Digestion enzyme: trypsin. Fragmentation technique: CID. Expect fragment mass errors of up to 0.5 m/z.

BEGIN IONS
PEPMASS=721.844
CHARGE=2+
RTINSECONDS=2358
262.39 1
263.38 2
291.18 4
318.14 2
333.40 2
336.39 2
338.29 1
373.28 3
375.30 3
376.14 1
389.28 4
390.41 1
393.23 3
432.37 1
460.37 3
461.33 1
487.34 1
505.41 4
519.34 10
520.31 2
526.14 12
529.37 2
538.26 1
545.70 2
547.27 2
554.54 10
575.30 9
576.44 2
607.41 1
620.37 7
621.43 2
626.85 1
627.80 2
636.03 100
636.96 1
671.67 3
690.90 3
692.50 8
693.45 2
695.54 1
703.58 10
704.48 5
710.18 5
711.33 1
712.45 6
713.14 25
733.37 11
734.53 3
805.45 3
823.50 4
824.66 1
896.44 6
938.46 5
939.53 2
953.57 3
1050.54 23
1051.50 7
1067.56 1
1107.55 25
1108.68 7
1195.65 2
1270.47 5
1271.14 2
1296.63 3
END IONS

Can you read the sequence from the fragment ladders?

The precursor's neutral mass is 1441.673 Da, given m/z 721.844 and charge 2+.

y series, read from the C-terminus, beginning at water plus a proton (19.018):
y 505.41: +486.39 = a stretch of undetermined residues
y 620.37: +114.96 = D
y 733.37: +113.00 = L/I
y 896.44: +163.07 = Y
y 953.57: +57.13 = G
y 1050.54: +96.97 = P
y 1107.55: +57.01 = G
y 1270.47: +162.92 = Y
From the last y ion to the intact peptide (MH+): 172.21 = a mass that would fit A + T, or D + G

b-ion series, N-terminus onward, starting at 1.007 (a proton):
b 393.23: +392.22 = a stretch of undetermined residues
b 547.27: +154.04 = a mass that would fit G + P
b 823.50: +276.23 = a mass that would fit E + F, or E + M(+15.99), or L/I + Y
b 938.46: +114.96 = D
b 1195.65: +257.19 = a mass that would fit A + W, or E + K/Q, or R + T
b 1296.63: +100.98 = T
Last b -> MH+ - H2O (whole peptide): 128.04 = K/Q

So far the sequence reads <172.21>YGPGYLD<257.19>T(K/Q), with masses in place of the unread parts. L stands for leucine or isoleucine, which have the same mass.

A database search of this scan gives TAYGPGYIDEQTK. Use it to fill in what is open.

Gap 172.21 -> TA (172.085)
Gap 257.19 -> EQ (257.101)
Its calculated mass is 1441.673 Da, and the precursor gives 1441.673.

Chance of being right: 99%
Peak assignments:
| m/z | ion |
|---|---|
| 636.03 | y11^2 |
| 1107.55 | y10 |
| 713.14 | precursor-H2O^2 |
| 1050.54 | y9 |
| 526.14 | y9^2 |
| 733.37 | y6 |
| 519.34 | a6 |
| 554.54 | y10^2 |
| 1108.68 | y10+i |
| 620.37 | y5 |
| 1051.50 | y9+i |
| 896.44 | y7 |
| 1270.47 | y11 |
| 938.46 | b9 |
| 505.41 | y4 |
| 823.50 | b8 |
| 734.53 | y6+i |
| 1296.63 | b12 |
| 393.23 | b4 |
| 805.45 | b8-H2O |
| 953.57 | y8 |
| 375.30 | b4-H2O |
| 1195.65 | b11 |
| 939.53 | b9+i |
| 621.43 | y5+i |
| 547.27 | b6 |
| 824.66 | b8+i |